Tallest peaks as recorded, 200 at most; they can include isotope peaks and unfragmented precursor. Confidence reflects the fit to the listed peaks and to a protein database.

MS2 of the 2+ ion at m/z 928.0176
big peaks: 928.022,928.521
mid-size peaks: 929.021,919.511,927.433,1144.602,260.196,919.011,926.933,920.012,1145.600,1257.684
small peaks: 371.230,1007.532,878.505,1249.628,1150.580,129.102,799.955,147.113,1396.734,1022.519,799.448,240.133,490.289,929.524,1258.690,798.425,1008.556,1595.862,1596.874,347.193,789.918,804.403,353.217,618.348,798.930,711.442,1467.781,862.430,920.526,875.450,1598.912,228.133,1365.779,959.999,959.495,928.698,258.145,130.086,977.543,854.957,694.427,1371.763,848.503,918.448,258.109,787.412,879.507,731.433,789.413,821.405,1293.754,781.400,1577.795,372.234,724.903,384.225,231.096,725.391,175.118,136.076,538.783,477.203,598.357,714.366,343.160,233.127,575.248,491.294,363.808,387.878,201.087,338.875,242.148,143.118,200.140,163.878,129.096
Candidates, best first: {"EKLNLLHEFLQTEIK": 0.99}
Formula: C85H139N21O25
Protein: DNA (cytosine-5)-methyltransferase 1 (DNMT1, P26358)
Stretches of unproven order: E1-K2, N4-L5, T12-E13
Ions assigned: 129.102: y1-H2O, 130.086: y1-NH3, 147.113: y1, 200.140: int LN-CO, 228.133: int LN, 231.096: int TE, 240.133: b2-H2O, 242.148: int LQ, 258.145: b2, 260.196: y2, 353.217: b3-H2O, 371.230: b3, 372.234: b3 iso1, 490.289: y4, 491.294: y4 iso1, 598.357: b5, 618.348: y5, 694.427: b6-NH3, 711.442: b6, 724.903: b12-H2O^2, 725.391: b12-NH3^2, 731.433: y6, 789.413: b13-H2O^2, 789.918: b13-NH3^2, 798.425: b13^2, 798.930: b13^2 iso1, 799.448: y13^2, 799.955: y13^2 iso1, 848.503: b7, 854.957: b14^2, 878.505: y7, 879.507: y7 iso1, 919.011: precursor-H2O^2, 919.511: precursor-NH3^2, 920.012: precursor-NH3^2 iso1, 928.022: precursor^2, 928.521: precursor^2 iso1, 929.021: precursor^2 iso2, 929.524: precursor^2 iso3, 977.543: b8, 1007.532: y8, 1144.602: y9, 1145.600: y9 iso1, 1257.684: y10, 1258.690: y10 iso1, 1467.781: y12-NH3, 1595.862: b13, 1596.874: b13 iso1

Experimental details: The biological material was derived from Homo sapiens. Sample details: strain: K562; treatment: none (nuclear proteome); extract: nuclear extract, FASP digest; method: label-free, SAX fractionation; fraction: SAX pH 4. Proteins were cut into peptides with trypsin. Peptides were fragmented with HCD.